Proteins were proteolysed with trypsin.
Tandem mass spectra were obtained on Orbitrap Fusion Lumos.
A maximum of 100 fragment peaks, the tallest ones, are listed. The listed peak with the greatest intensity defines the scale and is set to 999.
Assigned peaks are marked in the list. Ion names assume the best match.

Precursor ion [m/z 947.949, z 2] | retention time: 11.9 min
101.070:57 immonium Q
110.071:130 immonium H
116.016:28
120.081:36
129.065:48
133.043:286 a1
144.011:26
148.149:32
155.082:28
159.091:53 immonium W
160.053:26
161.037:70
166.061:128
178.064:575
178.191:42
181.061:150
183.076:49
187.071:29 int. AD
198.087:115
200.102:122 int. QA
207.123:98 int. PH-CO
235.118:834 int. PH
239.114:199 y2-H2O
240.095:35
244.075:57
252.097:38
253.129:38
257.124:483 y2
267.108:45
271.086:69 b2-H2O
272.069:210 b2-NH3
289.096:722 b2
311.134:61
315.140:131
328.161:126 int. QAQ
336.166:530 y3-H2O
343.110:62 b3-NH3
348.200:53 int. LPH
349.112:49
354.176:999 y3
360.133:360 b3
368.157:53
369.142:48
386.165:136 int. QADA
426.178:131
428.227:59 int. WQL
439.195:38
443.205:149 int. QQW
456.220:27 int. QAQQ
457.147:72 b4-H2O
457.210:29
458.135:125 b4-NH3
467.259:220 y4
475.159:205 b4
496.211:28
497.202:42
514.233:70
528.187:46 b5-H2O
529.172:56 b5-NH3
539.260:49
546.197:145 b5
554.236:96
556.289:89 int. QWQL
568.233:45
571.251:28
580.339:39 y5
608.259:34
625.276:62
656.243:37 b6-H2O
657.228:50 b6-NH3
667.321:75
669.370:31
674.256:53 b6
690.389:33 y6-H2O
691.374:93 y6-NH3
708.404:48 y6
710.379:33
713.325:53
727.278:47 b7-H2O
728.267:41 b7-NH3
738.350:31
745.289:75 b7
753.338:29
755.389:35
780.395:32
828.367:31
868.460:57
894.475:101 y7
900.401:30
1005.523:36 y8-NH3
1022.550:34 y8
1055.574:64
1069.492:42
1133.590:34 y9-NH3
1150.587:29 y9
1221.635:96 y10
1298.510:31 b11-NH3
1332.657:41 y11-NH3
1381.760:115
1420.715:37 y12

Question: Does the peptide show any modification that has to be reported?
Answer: Yes, report carbamidomethylation on C1.

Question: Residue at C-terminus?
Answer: T = threonine.

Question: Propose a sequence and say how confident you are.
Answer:
* C(cam)QADAQAQQWQLLPHT: near certain

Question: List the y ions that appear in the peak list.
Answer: y2, y3, y4, y5, y6, y7, y8, y9, y10 and y12.

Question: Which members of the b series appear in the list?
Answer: b2, b3, b4, b5, b6 and b7.

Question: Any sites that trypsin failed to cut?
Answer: No missed cleavages.

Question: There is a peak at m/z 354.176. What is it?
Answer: Peak at m/z 354.176, assigned y3: the last 3 residues (PHT), charge 1+.